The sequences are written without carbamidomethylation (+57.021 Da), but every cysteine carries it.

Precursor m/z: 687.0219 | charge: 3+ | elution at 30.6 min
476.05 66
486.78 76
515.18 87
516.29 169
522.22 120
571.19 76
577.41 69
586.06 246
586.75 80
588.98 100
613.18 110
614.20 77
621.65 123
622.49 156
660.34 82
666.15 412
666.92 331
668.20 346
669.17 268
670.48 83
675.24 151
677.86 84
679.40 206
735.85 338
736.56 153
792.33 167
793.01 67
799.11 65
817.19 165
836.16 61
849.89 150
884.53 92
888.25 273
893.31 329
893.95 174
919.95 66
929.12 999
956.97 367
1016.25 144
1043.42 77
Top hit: TTASDILNRAQAEGNEIQK
Probability: 0.99
Alternative assignments: none
Calculated mass: 2058.0342 Da
Precursor mass error: +4.7 ppm
Explained intensity: 60%
Cleavages seen: 12 of 18
Protein: ATP synthase subunit b (atpF, A0A2T5IN75)
Protein's organism: Trichococcus patagoniensis
Observed mass: 2058.044 Da
Matched peaks: y17++ = 929.12 | b18++ = 956.97 | y13++ = 735.85 | y16++ or b17++ = 893.31 | y8 = 888.25 | b11++ = 586.06 | y12++ = 679.40 | y14++ = 792.33 | y7 = 817.19 | y11++ = 622.49 | y15++ = 849.89 | y9 = 1016.25 | b12++ = 621.65 | b10++ = 522.22 | b6 = 588.98 | b10 = 1043.42 | b9++ = 486.78 | b6-H2O = 571.19 | b5 = 476.05 | y17-H2O++ = 919.95 | b16++ = 836.16

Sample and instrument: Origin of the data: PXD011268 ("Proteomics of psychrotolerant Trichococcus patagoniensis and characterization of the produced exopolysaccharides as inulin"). Species: Trichococcus patagoniensis. Recorded for this sample: strain: DSM 18806T; material: cells; treatment: growth at 0 °C; extract: French press lysate, in-gel tryptic digest; fraction: gel slice d. The sample was digested using trypsin. The measurements used LTQ Orbitrap as the mass spectrometer and CID for fragmentation. Fragments were measured at unit resolution, so match them within 0.5 m/z.